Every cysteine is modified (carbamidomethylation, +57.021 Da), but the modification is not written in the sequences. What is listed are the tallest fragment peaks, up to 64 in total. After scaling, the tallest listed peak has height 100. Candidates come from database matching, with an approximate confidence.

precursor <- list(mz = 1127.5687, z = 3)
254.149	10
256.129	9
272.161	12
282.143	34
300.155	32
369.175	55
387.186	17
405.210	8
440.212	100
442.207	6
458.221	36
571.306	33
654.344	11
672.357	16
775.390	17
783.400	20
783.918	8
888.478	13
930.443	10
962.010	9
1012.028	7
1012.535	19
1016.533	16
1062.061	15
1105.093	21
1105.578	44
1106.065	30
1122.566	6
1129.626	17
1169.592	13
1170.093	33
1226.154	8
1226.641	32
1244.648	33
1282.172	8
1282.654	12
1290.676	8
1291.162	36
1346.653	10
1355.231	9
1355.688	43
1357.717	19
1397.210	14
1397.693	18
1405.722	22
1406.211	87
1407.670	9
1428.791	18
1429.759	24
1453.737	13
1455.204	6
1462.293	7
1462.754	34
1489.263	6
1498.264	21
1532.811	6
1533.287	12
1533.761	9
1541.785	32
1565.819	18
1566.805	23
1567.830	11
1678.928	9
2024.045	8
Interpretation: [Acetyl]-ASVSALTEELESVTNELHAIDIQIQELTER
Match confidence: 0.99
Calculated monoisotopic mass: 3379.6995 Da; Precursor error: -4.5 ppm; Share of listed intensity explained: 57%; Bond coverage: 20 of 29; Observed mass: 3379.684 Da; Stretches of unproven order: A1-V3, S12-V13, T14-E16, Q25-L27, T28-R30
Ions assigned: 272.16: a3; 282.14: b3-H2O; 300.16: b3; 369.18: b4-H2O; 387.19: b4; 405.21: y3; 440.21: b5-H2O; 458.22: b5; 571.31: b6; 654.34: b7-H2O; 672.36: b7; 775.39: y6; 783.40: b8-H2O; 888.48: y7; 930.44: b9; 1012.03: y17²⁺; 1016.53: y8; 1105.09: y19²⁺; 1129.63: y9; 1169.59: y20²⁺; 1170.09: y20²⁺ isotope; 1226.15: y21²⁺; 1226.64: y10-H2O; 1244.65: y10; 1282.17: y22-NH3²⁺; 1290.68: y22²⁺; 1346.65: y23-NH3²⁺; 1357.72: y11; 1397.21: y24-NH3²⁺; 1405.72: y24²⁺; 1428.79: y12; 1453.74: y25-NH3²⁺; 1489.26: y26-NH3²⁺; 1565.82: y13; 1678.93: y14

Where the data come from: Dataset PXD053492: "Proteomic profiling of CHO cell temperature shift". The sample was sourced from Cricetulus griseus. Experimental condition: strain: CHO-K1 (monoclonal antibody producing); material: cells; medium: SFM-II; treatment: 37 °C (no shift). Digestion: trypsin. Fragment spectra were generated by HCD and measured on Orbitrap Eclipse.